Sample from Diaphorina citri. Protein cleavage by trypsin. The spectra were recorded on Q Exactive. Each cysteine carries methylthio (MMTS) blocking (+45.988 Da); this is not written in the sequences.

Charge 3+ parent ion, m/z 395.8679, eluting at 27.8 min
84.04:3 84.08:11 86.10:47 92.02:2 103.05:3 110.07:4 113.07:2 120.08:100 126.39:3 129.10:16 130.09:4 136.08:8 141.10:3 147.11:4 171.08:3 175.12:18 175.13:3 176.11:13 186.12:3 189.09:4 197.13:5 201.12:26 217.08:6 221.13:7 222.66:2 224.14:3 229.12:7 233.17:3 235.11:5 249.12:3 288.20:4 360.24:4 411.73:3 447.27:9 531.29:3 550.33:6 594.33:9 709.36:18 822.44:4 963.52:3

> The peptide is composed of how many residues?
It contains 10 residues.

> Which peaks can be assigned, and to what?
mz,ion
175.12,y1 +R
360.24,y3 +GK
447.27,y4 +S
224.14,y4++
594.33,y5 +F
709.36,y6 +D
822.44,y7 +I
411.73,y7++
249.12,b2 +FT
221.13,a2
186.12,int. GK
189.09,int. TD-CO
201.12,int. DI-CO
217.08,int. TD
229.12,int. DI
235.11,int. FS
84.08,K-NH3 immonium
86.10,L/I immonium
120.08,F immonium

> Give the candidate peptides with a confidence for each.
FTDIDFSGKR [0.99]

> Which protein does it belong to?
NADH-ubiquinone oxidoreductase 75 kDa subunit, mitochondrial-like isoform X1 (LOC108254378, A0A1S4ERR5), residues 60 to 69.

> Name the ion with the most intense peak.
The ion F immonium accounts for m/z 120.08: the immonium ion of phenylalanine.